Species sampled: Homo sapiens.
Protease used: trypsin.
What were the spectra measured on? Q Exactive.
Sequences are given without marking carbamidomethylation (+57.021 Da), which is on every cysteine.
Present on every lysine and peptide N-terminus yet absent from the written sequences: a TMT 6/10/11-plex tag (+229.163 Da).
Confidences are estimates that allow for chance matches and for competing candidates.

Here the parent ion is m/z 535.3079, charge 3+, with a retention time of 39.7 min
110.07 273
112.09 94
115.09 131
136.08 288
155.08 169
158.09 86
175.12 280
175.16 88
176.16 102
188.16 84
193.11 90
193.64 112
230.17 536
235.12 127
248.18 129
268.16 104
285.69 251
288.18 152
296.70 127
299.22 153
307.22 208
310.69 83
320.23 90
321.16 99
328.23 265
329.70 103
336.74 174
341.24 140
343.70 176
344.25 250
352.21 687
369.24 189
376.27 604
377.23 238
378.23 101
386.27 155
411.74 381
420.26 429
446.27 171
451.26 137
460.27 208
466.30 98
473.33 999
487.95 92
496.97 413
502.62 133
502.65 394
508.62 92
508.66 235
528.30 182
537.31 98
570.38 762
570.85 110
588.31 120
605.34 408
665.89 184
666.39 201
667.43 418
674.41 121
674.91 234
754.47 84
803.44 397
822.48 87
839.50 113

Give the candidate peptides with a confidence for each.
* RLRDS[Phospho]PPPK 0.99

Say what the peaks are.
y1+ 376.27
y2+ 473.33
y3+ 570.38
y3++ 285.69
y4+ 667.43
b1+ 386.27
b1++ 193.64
b3++ 328.23
b4-NH3++ 377.23
b5-H3PO4+ 839.50
b5-H3PO4++ 420.26
p-H3PO4+++ 502.65
immonium R-NH3 112.09
tag ion 230.17

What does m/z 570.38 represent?
The peak at m/z 570.38 is the ion y3+, which here means the last 3 residues (PPK), charge 1+.

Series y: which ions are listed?
y1, y2, y3 and y4.

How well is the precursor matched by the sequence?
The calculated m/z equals 535.3077; accordingly, the error equals +0.4 ppm.